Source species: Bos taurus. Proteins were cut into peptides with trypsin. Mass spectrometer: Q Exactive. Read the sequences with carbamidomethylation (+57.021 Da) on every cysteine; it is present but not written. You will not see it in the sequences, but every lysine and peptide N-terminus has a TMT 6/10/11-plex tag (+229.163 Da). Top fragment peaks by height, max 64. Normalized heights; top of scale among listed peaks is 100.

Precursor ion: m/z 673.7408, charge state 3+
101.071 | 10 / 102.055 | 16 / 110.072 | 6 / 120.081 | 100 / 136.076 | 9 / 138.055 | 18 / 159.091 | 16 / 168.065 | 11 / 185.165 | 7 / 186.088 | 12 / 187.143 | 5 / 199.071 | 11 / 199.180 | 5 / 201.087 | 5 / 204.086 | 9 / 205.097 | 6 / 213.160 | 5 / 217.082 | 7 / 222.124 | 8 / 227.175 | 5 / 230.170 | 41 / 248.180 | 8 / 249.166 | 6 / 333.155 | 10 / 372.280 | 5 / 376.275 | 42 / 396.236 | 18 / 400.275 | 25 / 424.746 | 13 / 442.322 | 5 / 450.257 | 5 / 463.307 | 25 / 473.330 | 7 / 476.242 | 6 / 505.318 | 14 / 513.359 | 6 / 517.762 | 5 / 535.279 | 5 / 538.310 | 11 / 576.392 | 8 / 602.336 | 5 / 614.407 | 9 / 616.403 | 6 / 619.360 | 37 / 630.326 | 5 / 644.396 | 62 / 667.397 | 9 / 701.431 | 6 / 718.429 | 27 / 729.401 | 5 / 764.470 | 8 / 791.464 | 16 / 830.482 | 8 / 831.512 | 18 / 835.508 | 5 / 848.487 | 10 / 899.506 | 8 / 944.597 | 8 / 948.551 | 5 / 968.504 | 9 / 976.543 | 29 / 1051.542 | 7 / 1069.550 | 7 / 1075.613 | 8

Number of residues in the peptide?
It contains 14 residues.

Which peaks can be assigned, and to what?
101.071 → Q immonium
102.055 → E immonium
120.081 → F immonium
185.165 → internal VL-CO
186.088 → internal GQ
199.180 → internal LL-CO
205.097 → internal FG
213.160 → internal VL
227.175 → internal LL
230.170 → whole tag
333.155 → internal FGQ
372.280 → a2
376.275 → y1
400.275 → b2
505.318 → y2
602.336 → y3-NH3
616.403 → a4
619.360 → y3
644.396 → b4
718.429 → y4
791.464 → b5
830.482 → b6-H2O
831.512 → y5
848.487 → b6
944.597 → y6
948.551 → a7
976.543 → b7
1075.613 → b8

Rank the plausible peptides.
GLPFFGQVLLVNEK, high, 99%

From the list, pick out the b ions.
b2, b4, b5, b6, b7 and b8.

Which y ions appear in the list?
y1, y2, y3, y4, y5 and y6.